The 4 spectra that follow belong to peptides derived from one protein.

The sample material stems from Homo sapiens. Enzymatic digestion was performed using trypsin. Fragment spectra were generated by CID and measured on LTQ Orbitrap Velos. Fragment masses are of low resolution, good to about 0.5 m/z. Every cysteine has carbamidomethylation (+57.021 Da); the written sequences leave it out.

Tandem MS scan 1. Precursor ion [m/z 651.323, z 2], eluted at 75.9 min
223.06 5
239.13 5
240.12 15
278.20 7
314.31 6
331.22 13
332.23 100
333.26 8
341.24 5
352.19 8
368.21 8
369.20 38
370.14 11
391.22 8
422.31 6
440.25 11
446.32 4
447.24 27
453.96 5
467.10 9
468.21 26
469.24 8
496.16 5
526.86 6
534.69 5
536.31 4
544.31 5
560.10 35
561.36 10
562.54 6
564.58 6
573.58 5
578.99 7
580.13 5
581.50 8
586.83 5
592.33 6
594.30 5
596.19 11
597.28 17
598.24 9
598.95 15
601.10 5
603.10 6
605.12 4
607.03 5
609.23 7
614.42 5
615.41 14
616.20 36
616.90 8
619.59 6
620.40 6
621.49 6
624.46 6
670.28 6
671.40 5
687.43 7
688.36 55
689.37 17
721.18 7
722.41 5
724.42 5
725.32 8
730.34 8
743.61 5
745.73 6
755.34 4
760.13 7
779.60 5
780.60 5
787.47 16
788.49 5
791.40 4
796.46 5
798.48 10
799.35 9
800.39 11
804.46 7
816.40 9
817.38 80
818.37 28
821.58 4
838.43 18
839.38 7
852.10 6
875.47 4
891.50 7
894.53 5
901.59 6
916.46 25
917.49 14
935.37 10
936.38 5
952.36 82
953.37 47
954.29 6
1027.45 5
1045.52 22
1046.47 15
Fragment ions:
332.23 → y2
952.36 → b8-H2O
817.38 → y6
688.36 → y5
953.37 → b8-H2O iso1
369.20 → b3-NH3
560.10 → y4
818.37 → y6 iso1
447.24 → y3
468.21 → b4-NH3
916.46 → y7
1045.52 → y8
838.43 → b7-NH3
689.37 → y5 iso1
597.28 → b5-NH3
1046.47 → y8 iso1
240.12 → b2-NH3
917.49 → y7 iso1
800.39 → y6-NH3
370.14 → b3-NH3 iso1
596.19 → b5-H2O
725.32 → b6-NH3
368.21 → b3-H2O
469.24 → b4-NH3 iso1
839.38 → b7-NH3 iso1
614.42 → b5
724.42 → b6-H2O
239.13 → b2-H2O
Hits: {"QQEVEQLDFR[Label:13C(6)15N(4)]": "99%"}

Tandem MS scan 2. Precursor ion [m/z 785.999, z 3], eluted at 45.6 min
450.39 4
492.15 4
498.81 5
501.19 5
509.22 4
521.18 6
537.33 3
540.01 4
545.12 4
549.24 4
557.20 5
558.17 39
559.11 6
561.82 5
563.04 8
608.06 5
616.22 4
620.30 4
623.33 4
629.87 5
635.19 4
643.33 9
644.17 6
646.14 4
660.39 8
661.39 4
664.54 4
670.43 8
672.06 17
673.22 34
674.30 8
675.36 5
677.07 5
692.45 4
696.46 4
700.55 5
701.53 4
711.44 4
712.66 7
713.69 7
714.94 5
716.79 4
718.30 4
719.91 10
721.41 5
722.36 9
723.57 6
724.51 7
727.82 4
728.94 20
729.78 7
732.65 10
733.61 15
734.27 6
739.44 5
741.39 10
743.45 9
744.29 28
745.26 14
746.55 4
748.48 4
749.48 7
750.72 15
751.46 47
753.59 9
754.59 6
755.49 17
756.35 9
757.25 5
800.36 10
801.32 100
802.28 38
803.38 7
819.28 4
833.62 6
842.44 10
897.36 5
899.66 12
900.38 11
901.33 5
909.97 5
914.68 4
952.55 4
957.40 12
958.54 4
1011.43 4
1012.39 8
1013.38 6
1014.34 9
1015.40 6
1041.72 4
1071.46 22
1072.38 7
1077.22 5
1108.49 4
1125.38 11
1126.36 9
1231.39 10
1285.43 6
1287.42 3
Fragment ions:
801.32 → y9
558.17 → y6
802.28 → y9 iso1
673.22 → y7
744.29 → y8
1071.46 → y13
728.94 → b14 2+
672.06 → b12 2+
745.26 → y8 iso1
957.40 → y11
1125.38 → b10
900.38 → y10
842.44 → b17 2+
1231.39 → y14
719.91 → b14-H2O 2+
1014.34 → y12
1126.36 → b10 iso1
643.33 → b11 2+
1012.39 → b9
674.30 → y7 iso1
1072.38 → y13 iso1
1015.40 → y12 iso1
559.11 → y6 iso1
1013.38 → b9 iso1
521.18 → b5
1285.43 → b11
901.33 → y10 iso1
897.36 → b8
501.19 → y5
616.22 → y14 2+
958.54 → y11 iso1
Hits: {"GR[Label:13C(6)15N(4)]EPASCEDLCGGGVGADGGGSDR[Label:13C(6)15N(4)]": "99%"}

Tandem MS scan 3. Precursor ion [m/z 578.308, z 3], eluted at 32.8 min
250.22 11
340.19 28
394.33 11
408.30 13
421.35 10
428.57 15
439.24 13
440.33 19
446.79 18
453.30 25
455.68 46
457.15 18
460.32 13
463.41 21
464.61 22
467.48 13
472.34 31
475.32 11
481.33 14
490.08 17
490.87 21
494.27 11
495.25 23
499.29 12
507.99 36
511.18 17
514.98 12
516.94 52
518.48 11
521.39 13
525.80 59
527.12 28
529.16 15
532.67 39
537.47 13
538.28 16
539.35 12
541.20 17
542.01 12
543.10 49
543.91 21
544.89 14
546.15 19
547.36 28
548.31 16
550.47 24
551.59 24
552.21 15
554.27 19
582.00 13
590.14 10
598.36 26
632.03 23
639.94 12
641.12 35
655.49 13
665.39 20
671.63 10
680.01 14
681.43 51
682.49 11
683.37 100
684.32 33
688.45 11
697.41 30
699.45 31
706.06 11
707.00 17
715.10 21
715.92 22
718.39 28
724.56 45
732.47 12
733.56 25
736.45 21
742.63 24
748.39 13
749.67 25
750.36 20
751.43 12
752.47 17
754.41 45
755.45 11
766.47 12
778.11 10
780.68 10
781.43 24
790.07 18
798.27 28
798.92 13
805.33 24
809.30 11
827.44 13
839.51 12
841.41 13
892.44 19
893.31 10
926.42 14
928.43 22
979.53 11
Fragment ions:
683.37 → y6
525.80 → b11 2+
516.94 → b11-H2O 2+
754.41 → y7
507.99 → y10 2+
641.12 → b13 2+
684.32 → y6 iso1
697.41 → b14 2+
718.39 → b7
547.36 → b5
340.19 → y3
453.30 → y4
805.33 → b8
928.43 → y9
736.45 → y7-H2O
665.39 → y6-H2O
554.27 → y5
892.44 → b9
446.79 → b9 2+
790.07 → b16 2+ or y16-H2O 2+
798.92 → y16 2+
841.41 → y8
755.45 → y7 iso1
250.22 → b2
979.53 → b10
893.31 → b9 iso1
421.35 → y8 2+
Hits: {"K[Label:13C(6)15N(2)]LPAENGSSSAETLNAK[Label:13C(6)15N(2)]": "99%"}

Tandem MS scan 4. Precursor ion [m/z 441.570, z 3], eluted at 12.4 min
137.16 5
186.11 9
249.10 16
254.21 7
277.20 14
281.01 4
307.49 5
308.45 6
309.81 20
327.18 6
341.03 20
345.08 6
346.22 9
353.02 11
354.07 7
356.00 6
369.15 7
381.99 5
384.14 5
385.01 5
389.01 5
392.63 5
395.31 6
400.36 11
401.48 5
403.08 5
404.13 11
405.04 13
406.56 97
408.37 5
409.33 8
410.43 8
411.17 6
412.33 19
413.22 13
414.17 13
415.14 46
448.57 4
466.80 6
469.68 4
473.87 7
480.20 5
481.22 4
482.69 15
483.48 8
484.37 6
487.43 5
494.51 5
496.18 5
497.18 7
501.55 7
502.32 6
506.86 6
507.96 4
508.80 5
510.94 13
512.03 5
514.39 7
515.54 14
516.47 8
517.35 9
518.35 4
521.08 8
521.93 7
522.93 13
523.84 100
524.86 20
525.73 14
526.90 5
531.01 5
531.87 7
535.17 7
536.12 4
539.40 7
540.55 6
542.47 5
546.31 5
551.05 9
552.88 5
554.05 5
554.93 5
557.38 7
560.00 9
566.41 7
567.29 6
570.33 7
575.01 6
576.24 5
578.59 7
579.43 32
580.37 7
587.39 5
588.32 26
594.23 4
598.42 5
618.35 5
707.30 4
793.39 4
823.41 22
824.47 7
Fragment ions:
523.84 → y9 2+
406.56 → b7 2+
579.43 → y10-H2O 2+ or b5-H2O
588.32 → y10 2+
823.41 → y7
412.33 → y7 2+
249.10 → a2
277.20 → b2
346.22 → b3-H2O
254.21 → y2
824.47 → y7 iso1
Hits: {"FESK[Label:13C(6)15N(2)]PQSQEVK[Label:13C(6)15N(2)]": "99%"}

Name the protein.
Myosin light chain kinase, smooth muscle (MYLK, Q15746).